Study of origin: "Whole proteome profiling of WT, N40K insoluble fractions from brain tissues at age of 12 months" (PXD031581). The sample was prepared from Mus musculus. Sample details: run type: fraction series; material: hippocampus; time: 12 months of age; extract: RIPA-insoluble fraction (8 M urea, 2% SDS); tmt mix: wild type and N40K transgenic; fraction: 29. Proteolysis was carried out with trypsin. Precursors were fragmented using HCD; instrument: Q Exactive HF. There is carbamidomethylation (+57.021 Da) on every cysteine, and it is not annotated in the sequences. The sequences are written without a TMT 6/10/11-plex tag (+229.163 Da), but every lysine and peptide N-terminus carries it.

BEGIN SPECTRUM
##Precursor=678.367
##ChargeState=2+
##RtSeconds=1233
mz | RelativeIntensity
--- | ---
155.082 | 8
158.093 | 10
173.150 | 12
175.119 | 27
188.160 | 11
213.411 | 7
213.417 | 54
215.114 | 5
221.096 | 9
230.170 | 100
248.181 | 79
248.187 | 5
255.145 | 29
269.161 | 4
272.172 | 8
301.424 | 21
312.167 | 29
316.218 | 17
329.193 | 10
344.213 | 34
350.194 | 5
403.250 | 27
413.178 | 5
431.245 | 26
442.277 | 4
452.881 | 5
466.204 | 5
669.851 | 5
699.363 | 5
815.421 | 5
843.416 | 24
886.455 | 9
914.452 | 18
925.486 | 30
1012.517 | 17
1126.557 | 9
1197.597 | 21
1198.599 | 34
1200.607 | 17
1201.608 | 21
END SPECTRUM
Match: NSPGNGSALGPR
Match probability: 99%
Not ruled out: n/a
Modifications: only the fixed ones | Molecular formula: C53[13C]4H95N18[15N]O19 | Share of listed intensity explained: 58% | Bond coverage: 8 of 11 | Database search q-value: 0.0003 | Protein's organism: Mus musculus | Precursor neutral mass: 1354.719 Da | Order taken from the database: P3-N5, G6-S7
Interpreted peaks: 230.170 (whole tag); 344.213 (b1); 925.486 (y10); 255.145 (y2-NH3); 312.167 (y3-NH3); 403.250 (a2); 175.119 (y1); 431.245 (b2); 843.416 (b7); 914.452 (b8); 316.218 (a1); 1012.517 (y11); 158.093 (y1-NH3); 329.193 (y3); 886.455 (a8); 272.172 (y2); 155.082 (int PG); 699.363 (b5); 815.421 (a7); 669.851 (p-NH3^2+); 413.178 (int PGNGS); 442.277 (y4)